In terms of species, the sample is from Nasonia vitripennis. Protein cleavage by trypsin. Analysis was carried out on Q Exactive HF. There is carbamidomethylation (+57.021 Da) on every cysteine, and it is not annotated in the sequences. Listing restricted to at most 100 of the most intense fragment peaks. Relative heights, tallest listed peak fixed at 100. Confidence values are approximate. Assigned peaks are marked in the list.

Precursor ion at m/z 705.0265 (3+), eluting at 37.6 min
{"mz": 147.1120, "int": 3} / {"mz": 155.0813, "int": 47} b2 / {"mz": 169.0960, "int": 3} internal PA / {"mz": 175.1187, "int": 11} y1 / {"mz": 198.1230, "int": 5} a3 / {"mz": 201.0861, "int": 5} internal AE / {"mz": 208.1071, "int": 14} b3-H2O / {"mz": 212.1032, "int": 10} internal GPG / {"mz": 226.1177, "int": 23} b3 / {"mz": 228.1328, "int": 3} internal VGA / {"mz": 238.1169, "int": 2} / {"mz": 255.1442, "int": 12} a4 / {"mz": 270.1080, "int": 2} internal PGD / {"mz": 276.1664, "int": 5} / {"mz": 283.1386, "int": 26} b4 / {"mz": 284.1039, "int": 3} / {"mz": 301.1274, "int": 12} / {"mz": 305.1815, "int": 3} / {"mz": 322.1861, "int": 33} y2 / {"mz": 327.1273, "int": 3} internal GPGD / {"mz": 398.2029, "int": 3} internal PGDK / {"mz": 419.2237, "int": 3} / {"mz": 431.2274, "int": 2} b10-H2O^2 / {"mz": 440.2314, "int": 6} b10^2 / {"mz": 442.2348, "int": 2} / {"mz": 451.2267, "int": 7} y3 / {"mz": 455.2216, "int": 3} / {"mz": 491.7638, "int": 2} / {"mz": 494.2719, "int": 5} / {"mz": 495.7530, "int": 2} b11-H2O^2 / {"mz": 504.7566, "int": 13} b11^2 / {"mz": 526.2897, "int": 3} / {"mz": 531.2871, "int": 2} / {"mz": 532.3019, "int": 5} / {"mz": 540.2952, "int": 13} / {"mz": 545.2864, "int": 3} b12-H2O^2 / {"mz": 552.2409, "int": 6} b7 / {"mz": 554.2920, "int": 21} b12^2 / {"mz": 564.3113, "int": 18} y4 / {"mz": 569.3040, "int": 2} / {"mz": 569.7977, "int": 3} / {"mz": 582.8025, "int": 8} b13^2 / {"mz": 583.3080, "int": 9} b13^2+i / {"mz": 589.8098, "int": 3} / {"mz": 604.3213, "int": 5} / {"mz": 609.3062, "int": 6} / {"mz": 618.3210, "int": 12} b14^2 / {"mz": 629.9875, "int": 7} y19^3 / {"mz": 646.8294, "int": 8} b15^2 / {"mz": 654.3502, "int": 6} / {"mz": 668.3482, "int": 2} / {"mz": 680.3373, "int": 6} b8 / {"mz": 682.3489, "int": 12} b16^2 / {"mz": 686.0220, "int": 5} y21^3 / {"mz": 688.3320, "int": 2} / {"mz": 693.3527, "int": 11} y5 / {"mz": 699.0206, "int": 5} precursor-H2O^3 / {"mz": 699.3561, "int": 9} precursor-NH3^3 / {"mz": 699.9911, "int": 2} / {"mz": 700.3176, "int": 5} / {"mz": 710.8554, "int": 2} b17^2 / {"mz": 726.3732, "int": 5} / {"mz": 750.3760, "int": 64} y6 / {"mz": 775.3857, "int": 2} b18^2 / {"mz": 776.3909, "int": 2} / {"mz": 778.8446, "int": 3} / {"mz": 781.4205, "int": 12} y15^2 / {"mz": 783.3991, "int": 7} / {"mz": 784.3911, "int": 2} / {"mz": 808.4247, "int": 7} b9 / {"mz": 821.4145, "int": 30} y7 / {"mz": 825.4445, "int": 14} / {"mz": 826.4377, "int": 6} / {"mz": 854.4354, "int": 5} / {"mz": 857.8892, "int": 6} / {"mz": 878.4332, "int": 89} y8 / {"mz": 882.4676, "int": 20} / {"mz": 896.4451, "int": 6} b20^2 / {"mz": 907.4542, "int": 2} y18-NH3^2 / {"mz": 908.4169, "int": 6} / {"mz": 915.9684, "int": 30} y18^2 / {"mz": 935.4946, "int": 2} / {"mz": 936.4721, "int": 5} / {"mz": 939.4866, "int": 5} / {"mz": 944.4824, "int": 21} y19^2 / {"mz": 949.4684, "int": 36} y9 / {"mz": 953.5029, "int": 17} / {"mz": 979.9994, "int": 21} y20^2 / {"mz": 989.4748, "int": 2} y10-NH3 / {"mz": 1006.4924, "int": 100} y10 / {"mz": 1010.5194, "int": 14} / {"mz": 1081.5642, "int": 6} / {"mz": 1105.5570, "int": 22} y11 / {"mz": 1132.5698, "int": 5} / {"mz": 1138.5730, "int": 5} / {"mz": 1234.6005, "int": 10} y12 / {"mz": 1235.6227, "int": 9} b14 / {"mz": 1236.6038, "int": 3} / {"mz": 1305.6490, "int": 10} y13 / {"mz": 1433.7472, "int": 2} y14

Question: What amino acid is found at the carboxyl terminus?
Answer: Arginine, written R.

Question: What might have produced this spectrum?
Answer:
  GPAGPGDKKAEVGAGAGELEFR, 0.99